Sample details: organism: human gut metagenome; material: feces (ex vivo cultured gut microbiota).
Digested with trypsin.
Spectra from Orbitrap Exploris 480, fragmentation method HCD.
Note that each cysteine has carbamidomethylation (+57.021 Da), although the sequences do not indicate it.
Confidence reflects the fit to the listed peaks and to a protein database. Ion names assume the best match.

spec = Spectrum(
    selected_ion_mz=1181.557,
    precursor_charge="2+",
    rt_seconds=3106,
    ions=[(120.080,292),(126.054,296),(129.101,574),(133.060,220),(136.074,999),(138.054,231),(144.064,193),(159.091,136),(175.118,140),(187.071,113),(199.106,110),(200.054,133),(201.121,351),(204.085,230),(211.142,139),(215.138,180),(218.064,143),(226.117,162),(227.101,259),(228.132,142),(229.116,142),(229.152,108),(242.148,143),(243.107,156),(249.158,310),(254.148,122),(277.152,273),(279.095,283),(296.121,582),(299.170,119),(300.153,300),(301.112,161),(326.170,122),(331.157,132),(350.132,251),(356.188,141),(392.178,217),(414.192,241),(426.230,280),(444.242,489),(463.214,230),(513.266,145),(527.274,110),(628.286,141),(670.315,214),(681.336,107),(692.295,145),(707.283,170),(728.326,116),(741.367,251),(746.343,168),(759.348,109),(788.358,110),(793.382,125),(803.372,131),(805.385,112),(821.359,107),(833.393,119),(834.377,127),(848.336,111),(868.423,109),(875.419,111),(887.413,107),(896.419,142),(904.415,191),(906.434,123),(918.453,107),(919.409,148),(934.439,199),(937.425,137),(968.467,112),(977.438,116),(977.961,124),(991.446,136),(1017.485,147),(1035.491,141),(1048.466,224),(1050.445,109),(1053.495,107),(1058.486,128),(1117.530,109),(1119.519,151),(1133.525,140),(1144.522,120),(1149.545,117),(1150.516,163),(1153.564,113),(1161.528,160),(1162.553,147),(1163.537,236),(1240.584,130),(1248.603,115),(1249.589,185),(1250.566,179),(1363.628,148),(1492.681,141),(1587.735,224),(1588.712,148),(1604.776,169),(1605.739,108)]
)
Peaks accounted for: 133.060 is y(1)+; 136.074 is imm(Y); 279.095 is y(2)-NH3+; 296.121 is y(2)+; 300.153 is int. DAL; 331.157 is b(3)+; 350.132 is int. YDA; 356.188 is int. NQL; 392.178 is y(3)-NH3+; 426.230 is b(4)-H2O+; 444.242 is b(4)+; 463.214 is y(4)-NH3+; 707.283 is int. PEYTTD; 746.343 is b(13)++; 833.393 is b(7)+; 875.419 is b(15)-H2O++; 934.439 is b(8)+; 977.438 is b(17)++; 1017.485 is b(9)-H2O+; 1035.491 is b(9)+; 1150.516 is b(10)+; 1249.589 is b(11)+; 1363.628 is b(12)+; 1587.735 is b(14)-NH3+; 1604.776 is b(14)+
First choice: SDKLPEYTTDVNQLYDALYN (confident, 99%)
Mods: none; Molecular formula: C105H156N24O38; Explained intensity: 34%; Bonds covered: 13 of 19; Termini: one end was not made by the enzyme; Stretches of unproven order: S1-K3, P5-Y7, Y15-A17